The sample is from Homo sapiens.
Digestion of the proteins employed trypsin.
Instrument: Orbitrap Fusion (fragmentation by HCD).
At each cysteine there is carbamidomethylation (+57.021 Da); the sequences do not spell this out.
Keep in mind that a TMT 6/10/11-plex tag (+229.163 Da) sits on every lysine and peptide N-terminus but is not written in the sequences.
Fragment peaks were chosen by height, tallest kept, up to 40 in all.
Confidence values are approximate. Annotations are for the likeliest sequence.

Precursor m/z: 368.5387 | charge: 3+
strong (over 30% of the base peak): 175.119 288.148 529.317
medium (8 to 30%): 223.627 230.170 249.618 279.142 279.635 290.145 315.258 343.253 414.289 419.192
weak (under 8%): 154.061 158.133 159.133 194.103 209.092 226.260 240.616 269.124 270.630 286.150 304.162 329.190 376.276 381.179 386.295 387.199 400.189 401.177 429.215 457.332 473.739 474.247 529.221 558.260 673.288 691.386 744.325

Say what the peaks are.
m/z 175.12: y1 +R
m/z 290.15: y2 +D
m/z 223.63: y3²⁺ +R
m/z 288.15: y4²⁺ +E
m/z 381.18: y6²⁺ +AD
m/z 343.25: b1 +I
m/z 414.29: b2 +A
m/z 529.32: b3 +D
m/z 429.22: y3-NH3
m/z 558.26: y4-NH3
m/z 279.14: y4-H2O²⁺
m/z 279.64: y4-NH3²⁺
m/z 673.29: y5-NH3
m/z 744.33: y6-NH3
m/z 315.26: a1
m/z 386.30: a2
m/z 286.15: ER internal
m/z 401.18: DER internal
m/z 230.17: intact tag

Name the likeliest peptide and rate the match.
IADERDR
Estimated confidence: 99%
Other possibilities: none

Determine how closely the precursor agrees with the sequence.
Theoretical m/z 368.5384; mass error +0.8 ppm.

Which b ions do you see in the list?
b1, b2 and b3.

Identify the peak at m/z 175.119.
The m/z 175.119 peak is y1, meaning the last residue (R), charge 1+.

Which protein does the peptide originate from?
Isoform 2 of Plectin (PLEC, Q15149-2), residues 63 to 69; the same sequence is also encoded elsewhere (other genes: 2).